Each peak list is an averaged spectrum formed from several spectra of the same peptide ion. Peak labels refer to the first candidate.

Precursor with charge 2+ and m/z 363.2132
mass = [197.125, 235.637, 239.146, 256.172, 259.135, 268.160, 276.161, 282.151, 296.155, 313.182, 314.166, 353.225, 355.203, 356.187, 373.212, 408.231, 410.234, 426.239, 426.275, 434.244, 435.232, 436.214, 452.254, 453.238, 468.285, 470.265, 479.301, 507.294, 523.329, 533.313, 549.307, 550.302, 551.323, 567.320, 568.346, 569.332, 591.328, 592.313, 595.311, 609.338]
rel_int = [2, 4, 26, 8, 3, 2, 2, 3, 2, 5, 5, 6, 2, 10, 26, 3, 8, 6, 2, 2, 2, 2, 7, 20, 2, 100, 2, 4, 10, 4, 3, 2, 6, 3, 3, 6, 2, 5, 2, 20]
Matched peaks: y2 +EK = 276.161 | y3 +P = 373.212 | y4 +P = 470.265 | y4++ = 235.637 | y5 +V = 569.332 | b3 +VGV = 256.172 | b4 +P = 353.225 | y2-NH3 = 259.135 | y3-H2O = 355.203 | y3-NH3 = 356.187 | y4-H2O = 452.254 | y4-NH3 = 453.238 | y5-H2O = 551.323 | y6-NH3 = 609.338
Assignment: VGVPPEK
Confidence in the match: 0.95
Also possible: -
Mods: none
Chemical formula: C33H56N8O10
Theoretical neutral mass: 724.4119 Da
Matched intensity: 67%
Cleavages seen: 4 of 6
Order not shown by the fragments: V1-G2, E6-K7

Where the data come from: The sample originates from Zea mays. Peptides were fragmented with CID.